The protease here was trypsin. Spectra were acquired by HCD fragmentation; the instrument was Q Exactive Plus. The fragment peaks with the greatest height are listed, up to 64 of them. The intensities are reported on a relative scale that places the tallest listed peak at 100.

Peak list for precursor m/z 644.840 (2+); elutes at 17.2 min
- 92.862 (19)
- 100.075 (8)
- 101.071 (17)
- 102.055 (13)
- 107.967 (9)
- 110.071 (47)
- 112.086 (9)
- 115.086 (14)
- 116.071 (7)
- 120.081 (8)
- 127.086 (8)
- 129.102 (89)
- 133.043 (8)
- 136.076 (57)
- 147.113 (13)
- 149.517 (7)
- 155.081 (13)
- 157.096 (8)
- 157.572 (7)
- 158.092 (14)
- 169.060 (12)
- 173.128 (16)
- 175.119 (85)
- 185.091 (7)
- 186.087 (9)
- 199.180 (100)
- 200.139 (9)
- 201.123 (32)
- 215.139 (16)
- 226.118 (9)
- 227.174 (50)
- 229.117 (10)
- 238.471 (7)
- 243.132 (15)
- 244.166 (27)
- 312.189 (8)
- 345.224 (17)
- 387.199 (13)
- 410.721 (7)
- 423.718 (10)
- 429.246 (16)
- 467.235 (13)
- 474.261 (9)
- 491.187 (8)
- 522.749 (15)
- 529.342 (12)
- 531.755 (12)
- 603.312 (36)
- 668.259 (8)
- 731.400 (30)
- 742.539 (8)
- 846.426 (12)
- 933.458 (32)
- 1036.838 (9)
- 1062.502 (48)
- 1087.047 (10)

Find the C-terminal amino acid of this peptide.
Arginine (R)

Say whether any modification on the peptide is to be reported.
No reportable modification.

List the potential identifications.
LLESDKEELGR [99%]

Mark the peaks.
a2 199.180; y1 175.119; b2 227.174; y9 1062.502; y5 603.312; y8 933.458; y6 731.400; y3 345.224; LE-CO internal 215.139; y9-H2O^2 522.749; LE internal 243.132; y1-NH3 158.092; immonium E 102.055; y8^2 467.235; y9^2 531.755; y7 846.426; y7^2 423.718; immonium R-NH3 112.086; y4 474.261